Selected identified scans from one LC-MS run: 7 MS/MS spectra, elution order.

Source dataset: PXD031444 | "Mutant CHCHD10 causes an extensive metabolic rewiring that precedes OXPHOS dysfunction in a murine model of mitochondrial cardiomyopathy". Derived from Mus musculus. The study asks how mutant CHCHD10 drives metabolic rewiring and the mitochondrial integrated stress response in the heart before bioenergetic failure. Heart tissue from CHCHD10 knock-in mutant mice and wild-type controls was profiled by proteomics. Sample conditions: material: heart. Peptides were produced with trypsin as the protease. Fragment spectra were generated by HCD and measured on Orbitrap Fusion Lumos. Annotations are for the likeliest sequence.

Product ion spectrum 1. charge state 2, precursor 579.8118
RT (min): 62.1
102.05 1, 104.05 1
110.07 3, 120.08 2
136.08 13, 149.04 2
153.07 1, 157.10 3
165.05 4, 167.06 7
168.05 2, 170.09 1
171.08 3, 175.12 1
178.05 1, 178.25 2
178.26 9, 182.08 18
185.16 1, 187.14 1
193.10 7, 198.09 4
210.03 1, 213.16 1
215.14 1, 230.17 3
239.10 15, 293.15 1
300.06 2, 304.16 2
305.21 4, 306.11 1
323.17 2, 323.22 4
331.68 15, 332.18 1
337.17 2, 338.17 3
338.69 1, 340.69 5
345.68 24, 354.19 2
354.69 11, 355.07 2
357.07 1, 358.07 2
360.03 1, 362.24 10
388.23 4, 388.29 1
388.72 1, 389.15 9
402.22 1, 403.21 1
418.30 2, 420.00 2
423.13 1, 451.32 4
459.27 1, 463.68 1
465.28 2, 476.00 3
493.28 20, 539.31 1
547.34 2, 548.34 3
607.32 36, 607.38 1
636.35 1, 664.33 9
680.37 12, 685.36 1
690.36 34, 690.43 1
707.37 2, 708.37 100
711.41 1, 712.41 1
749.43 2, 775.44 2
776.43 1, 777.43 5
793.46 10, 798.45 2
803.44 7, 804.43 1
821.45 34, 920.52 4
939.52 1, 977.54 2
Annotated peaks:
182.08 → y1
239.10 → y2
338.17 → y3
362.24 → b1
493.28 → b2
607.32 → b3
708.37 → b4
821.45 → b5
920.52 → b6
977.54 → b7
690.36 → b4-18
803.44 → b5-18
804.43 → b5-17
465.28 → a2
680.37 → a4
793.46 → a5
157.10 → internal VG
185.16 → internal LV-28
187.14 → internal TL-28
213.16 → internal LV
215.14 → internal TL
104.05 → Imm-M
136.08 → Imm-Y
305.21 → cleaved tag
Possible identities:
#1 [TMTpro]-GMNTLVGY 99%
Calculated monoisotopic mass: 1157.6075 Da
Mass error: +1.3 ppm
Matched intensity: 62%
Bond coverage: 7 of 7
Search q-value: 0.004
Neutral mass: 1157.609 Da
Residues whose order the peaks leave open: none

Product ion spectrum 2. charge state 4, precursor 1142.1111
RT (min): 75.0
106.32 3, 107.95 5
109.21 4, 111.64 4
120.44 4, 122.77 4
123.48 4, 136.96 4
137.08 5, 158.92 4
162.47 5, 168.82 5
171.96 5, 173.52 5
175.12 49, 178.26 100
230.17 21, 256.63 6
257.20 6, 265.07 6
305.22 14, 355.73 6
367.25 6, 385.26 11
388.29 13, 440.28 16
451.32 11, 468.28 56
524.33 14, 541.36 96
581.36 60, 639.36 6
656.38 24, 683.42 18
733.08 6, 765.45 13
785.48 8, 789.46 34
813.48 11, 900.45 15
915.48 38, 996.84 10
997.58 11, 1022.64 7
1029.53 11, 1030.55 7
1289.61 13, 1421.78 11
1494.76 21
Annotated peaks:
175.12 → y1
541.36 → y4
656.38 → y5
900.45 → y7
915.48 → y15(2+)
1029.53 → y17(2+)
1494.76 → y25(2+)
996.84 → y25(3+)
468.28 → b1
581.36 → b2
765.45 → b4
683.42 → b7(2+)
789.46 → b9(2+)
524.33 → y4-17
639.36 → y5-17
440.28 → a1
367.25 → internal PLR
813.48 → internal PAK[TMTpro]PD
305.22 → cleaved tag
Possible identities:
#1 [TMTpro]-YLPSPAK[TMTpro]PDPNLYNTLDLN[Deamidated]GGK[TMTpro]GGPGDEDDPLRR 90%
Calculated monoisotopic mass: 4564.4020 Da
Mass error: +2.9 ppm
Matched intensity: 63%
Bond coverage: 11 of 33
Neutral mass: 4564.415 Da
Residues whose order the peaks leave open: P3-S4, P5-K7, P8-D9, P10-D17, L18-N19, G20-D27, E28-D29, P31-R33

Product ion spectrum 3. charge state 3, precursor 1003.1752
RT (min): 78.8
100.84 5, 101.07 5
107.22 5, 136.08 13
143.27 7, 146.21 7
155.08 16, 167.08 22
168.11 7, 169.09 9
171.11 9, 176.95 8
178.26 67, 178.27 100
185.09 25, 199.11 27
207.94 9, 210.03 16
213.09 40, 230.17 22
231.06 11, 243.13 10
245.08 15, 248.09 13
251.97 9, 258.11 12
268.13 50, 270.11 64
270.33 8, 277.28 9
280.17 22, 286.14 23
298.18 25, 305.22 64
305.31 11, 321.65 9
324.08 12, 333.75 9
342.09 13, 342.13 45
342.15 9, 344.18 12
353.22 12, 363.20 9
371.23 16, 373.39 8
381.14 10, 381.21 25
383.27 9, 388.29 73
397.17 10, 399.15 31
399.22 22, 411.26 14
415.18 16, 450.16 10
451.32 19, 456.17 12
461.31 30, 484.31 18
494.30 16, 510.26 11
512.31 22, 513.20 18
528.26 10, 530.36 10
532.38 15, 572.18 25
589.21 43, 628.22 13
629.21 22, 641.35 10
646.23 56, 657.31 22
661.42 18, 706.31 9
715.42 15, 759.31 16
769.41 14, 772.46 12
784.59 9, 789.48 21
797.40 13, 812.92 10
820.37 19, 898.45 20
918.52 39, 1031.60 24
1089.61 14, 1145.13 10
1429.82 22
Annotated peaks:
248.09 → y2
589.21 → y5
646.23 → y6
759.31 → y7
199.11 → b2
286.14 → b3
399.22 → b4
512.31 → b5
641.35 → b6
769.41 → b7
898.45 → b8
1429.82 → b10
715.42 → b10(2+)
231.06 → y2-17
572.18 → y5-17
628.22 → y6-18
629.21 → y6-17
268.13 → b3-18
381.21 → b4-18
494.30 → b5-18
171.11 → a2
371.23 → a4
484.31 → a5
270.11 → internal GPD
280.17 → internal PSL-18
298.18 → internal PSL
342.13 → internal PDE
344.18 → internal TEL
399.15 → internal GPDE
411.26 → internal PSLL
415.18 → internal PSTE
456.17 → internal PDEN
528.26 → internal PSTEL
657.31 → internal PSTELE
661.42 → internal EVK[TMTpro]
789.48 → internal QEVK[TMTpro]
101.07 → Imm-Q
136.08 → Imm-Y
305.22 → cleaved tag
Possible identities:
#1 TPSLLEQEVK[TMTpro]PSTELEYLGPDEND 99%
Calculated monoisotopic mass: 3006.4882 Da
Mass error: +5.2 ppm
Matched intensity: 50%
Bond coverage: 12 of 23
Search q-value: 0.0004
Neutral mass: 3006.504 Da
Residues whose order the peaks leave open: T1-P2, V9-K10, P11-Y17, P20-E22, N23-D24

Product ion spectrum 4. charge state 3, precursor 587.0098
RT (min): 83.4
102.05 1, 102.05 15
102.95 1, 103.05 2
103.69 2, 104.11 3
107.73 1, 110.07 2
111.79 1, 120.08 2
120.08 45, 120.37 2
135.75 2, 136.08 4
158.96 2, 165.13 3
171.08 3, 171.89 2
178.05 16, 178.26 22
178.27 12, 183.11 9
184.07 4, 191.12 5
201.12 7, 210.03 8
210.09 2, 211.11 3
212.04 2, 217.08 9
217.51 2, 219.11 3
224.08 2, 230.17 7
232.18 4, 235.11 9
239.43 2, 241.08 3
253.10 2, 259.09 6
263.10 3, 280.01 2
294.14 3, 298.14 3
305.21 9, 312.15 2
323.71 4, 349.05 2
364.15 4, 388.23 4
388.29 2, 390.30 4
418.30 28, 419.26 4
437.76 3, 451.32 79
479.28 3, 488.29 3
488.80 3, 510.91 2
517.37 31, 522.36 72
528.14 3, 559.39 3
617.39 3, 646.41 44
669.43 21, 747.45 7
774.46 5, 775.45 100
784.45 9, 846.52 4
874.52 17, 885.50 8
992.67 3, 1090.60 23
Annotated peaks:
451.32 → y1
522.36 → y2
669.43 → y3
784.45 → y4
885.50 → y5
418.30 → b1
517.37 → b2
646.41 → b3
775.45 → b4
874.52 → b5
1090.60 → b7
390.30 → a1
747.45 → a4
846.52 → a5
183.11 → internal VT-18
191.12 → internal FA-28
201.12 → internal VT
217.08 → internal TD
219.11 → internal FA
235.11 → internal DF-28
241.08 → internal Q[Deamidated]E-18
259.09 → internal Q[Deamidated]E
263.10 → internal DF
364.15 → internal TDF
102.05 → Imm-E
120.08 → Imm-F
305.21 → cleaved tag
Possible identities:
#1 [TMTpro]-LVQ[Deamidated]EVTDFAK[TMTpro] 99%
Calculated monoisotopic mass: 1758.0060 Da
Mass error: +0.9 ppm
Matched intensity: 76%
Bond coverage: 9 of 9
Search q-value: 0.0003
Neutral mass: 1758.008 Da
Residues whose order the peaks leave open: none

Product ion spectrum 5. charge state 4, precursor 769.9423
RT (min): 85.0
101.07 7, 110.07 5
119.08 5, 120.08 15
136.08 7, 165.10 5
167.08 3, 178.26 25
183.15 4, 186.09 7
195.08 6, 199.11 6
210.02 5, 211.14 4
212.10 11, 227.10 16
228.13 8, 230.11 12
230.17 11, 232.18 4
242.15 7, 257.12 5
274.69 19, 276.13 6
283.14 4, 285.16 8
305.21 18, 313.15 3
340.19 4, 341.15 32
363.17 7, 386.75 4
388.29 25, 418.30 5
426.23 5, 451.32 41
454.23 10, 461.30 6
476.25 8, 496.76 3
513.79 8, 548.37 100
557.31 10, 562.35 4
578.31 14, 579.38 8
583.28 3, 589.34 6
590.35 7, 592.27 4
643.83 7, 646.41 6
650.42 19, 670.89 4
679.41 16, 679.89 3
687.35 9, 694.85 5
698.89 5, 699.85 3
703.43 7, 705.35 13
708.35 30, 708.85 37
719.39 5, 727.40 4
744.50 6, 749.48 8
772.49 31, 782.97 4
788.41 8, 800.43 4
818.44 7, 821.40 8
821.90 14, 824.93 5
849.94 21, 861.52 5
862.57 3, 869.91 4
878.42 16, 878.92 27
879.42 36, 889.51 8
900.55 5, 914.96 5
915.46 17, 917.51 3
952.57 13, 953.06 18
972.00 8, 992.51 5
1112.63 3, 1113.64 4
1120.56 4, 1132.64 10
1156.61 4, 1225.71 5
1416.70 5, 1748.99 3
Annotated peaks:
451.32 → y1
548.37 → y2
274.69 → y2(2+)
679.41 → y3
1132.64 → y7
782.97 → y8(2+)
952.57 → y11(2+)
230.11 → b2
592.27 → b5
705.35 → b6
818.44 → b7
917.51 → b8
212.10 → b2-18
687.35 → b6-18
800.43 → b7-18
1156.61 → b11-17
889.51 → a8
257.12 → internal QGA
285.16 → internal VQG
340.19 → internal PEL
341.15 → internal PNE
363.17 → internal QSF
454.23 → internal PNEI
476.25 → internal SFQL
772.49 → internal PELK[TMTpro]
101.07 → Imm-Q
120.08 → Imm-F
305.21 → cleaved tag
953.06 → y11(2+) M+1
Possible identities:
#1 TQSFQLIVQGAPELK[TMTpro]PNEIMPK[TMTpro] 99%
Calculated monoisotopic mass: 3075.7288 Da
Mass error: +3.7 ppm
Matched intensity: 42%
Bond coverage: 11 of 21
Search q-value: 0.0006
Neutral mass: 3075.740 Da
Residues whose order the peaks leave open: T1-Q2, S3-Q5, Q9-A11, P12-L14, P16-I19

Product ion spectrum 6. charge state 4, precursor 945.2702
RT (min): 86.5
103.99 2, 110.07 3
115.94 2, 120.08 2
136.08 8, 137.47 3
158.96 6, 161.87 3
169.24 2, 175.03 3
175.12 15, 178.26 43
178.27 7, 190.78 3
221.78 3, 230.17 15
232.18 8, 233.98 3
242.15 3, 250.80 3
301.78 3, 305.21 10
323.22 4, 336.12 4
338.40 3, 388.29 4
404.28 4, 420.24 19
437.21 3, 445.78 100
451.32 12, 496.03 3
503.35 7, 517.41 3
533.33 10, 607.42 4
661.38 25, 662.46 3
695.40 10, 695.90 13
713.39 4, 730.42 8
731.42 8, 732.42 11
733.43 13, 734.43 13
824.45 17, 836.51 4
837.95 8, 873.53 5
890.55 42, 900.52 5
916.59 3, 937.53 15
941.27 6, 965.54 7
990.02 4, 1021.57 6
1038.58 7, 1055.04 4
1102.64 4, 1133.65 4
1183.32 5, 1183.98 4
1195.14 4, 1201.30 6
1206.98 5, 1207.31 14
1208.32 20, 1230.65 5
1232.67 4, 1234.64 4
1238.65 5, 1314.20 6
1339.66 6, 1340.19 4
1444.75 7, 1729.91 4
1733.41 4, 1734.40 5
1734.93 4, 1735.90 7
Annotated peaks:
175.12 → y1
607.42 → y2
890.55 → y4
445.78 → y4(2+)
1102.64 → y6
695.40 → y9(2+)
1735.90 → y13
420.24 → b1
533.33 → b2
661.38 → b3
824.45 → b4
937.53 → b5
1038.58 → b6
900.52 → b10(2+)
873.53 → y4-17
1133.65 → b7-18
242.15 → internal LQ
136.08 → Imm-Y
305.21 → cleaved tag
695.90 → y9(2+) M+1
Possible identities:
#1 [TMTpro]-DLQYITISK[TMTpro]EELSSGDSLSPDPWK[TMTpro]R selected as M+1 99%
Calculated monoisotopic mass: 3776.0454 Da
Matched intensity: 46%
Bond coverage: 13 of 24
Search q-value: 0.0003
Neutral mass: 3777.052 Da (M+1 peak)
Residues whose order the peaks leave open: I7-E10, E11-L12, S13-D16, S17-S19, P20-D21, P22-W23

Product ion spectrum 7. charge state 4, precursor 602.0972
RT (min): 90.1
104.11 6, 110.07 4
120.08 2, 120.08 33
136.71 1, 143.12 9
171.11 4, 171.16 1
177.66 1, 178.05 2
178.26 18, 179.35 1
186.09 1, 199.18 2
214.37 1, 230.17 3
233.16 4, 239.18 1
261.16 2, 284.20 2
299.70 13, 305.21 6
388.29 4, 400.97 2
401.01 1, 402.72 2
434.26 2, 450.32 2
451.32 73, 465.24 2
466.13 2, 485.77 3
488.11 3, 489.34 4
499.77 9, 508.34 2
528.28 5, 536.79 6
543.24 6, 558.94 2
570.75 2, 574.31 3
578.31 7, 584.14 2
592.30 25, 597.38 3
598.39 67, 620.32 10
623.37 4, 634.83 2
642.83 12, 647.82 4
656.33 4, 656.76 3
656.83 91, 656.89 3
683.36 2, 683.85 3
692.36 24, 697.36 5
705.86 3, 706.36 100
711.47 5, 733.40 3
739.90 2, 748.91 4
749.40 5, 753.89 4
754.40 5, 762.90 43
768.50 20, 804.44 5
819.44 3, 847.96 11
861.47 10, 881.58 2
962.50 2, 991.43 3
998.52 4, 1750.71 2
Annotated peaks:
451.32 → y1
598.39 → y2
299.70 → y2(2+)
711.47 → y3
768.50 → y4
881.58 → y5
434.26 → b1
620.32 → b3
733.40 → b4
804.44 → b5
861.47 → b6
998.52 → b7
499.77 → b7(2+)
528.28 → b8(2+)
592.30 → b9(2+)
656.83 → b10(2+)
706.36 → b11(2+)
762.90 → b12(2+)
819.44 → b13(2+)
847.96 → b14(2+)
647.82 → b10-18(2+)
697.36 → b11-18(2+)
753.89 → b12-18(2+)
754.40 → b12-17(2+)
143.12 → internal IG-28
171.11 → internal IG
186.09 → internal GQ
233.16 → internal LF-28
261.16 → internal LF
284.20 → internal LIG
110.07 → Imm-H
120.08 → Imm-F
305.21 → cleaved tag
Possible identities:
#1 [TMTpro]-EADLAGHGQEVLIGLFK[TMTpro] 99%
Calculated monoisotopic mass: 2404.3611 Da
Mass error: -0.6 ppm
Matched intensity: 77%
Bond coverage: 15 of 16
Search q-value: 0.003
Neutral mass: 2404.360 Da
Residues whose order the peaks leave open: A2-D3